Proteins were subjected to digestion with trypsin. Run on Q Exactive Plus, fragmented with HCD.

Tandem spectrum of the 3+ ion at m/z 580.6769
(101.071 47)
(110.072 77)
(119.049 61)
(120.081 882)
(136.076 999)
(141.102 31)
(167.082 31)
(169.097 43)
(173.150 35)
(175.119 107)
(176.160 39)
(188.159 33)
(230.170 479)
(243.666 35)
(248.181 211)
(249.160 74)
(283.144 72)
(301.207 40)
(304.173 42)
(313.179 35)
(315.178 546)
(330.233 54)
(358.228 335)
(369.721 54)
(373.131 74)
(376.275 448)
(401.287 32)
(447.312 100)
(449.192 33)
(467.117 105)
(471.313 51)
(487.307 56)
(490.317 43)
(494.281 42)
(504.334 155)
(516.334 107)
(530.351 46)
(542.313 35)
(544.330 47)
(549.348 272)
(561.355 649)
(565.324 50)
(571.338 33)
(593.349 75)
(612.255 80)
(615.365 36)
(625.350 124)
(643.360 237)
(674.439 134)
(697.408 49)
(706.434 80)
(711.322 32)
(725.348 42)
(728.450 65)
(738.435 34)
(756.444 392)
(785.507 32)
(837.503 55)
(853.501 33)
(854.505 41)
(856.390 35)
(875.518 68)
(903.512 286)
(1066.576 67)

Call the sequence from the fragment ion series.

For the precursor at m/z 580.6769 in charge state 3+, the neutral mass is 1739.009 Da.

y series, read from the C-terminus, beginning at water plus a proton (19.018):
y1 376.275: +357.257 = K(+229.16)
y2 504.334: +128.059 = Q
y3 561.355: +57.021 = G
y4 674.439: +113.084 = L/I
y5 837.503: +163.064 = Y
What remains between the final y ion and the whole peptide (MH+)? 902.51 = an unassigned stretch

b series, N-terminal residue first, counted from a proton (1.007):
b1 358.228: +357.221 = Q with the terminal +229.16
b3 542.313: +184.085 = a gap that may be P + S (this step gives no order)
b4 643.360: +101.047 = T
b5 756.444: +113.084 = L/I
b6 903.512: +147.068 = F
b7 1066.576: +163.064 = Y

Partial sequence: (+229.16)-Q{184.085}TLFYLGQK(+229.16). Read L as L or I.

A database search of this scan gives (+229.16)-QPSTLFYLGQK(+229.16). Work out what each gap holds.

- PS: calculated 184.085, observed 184.085
The whole peptide comes to 1739.002 Da, against 1739.009 measured.

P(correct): 0.90
Labelled peaks: 101.071 (Q immonium) | 120.081 (F immonium) | 136.076 (Y immonium) | 230.170 (intact tag) | 330.233 (a1) | 358.228 (b1) | 376.275 (y1) | 487.307 (y2-17) | 504.334 (y2) | 542.313 (b3) | 544.330 (y3-17) | 561.355 (y3) | 615.365 (a4) | 625.350 (b4-18) | 643.360 (b4) | 674.439 (y4) | 728.450 (a5) | 738.435 (b5-18) | 756.444 (b5) | 837.503 (y5) | 875.518 (a6) | 903.512 (b6) | 1066.576 (b7)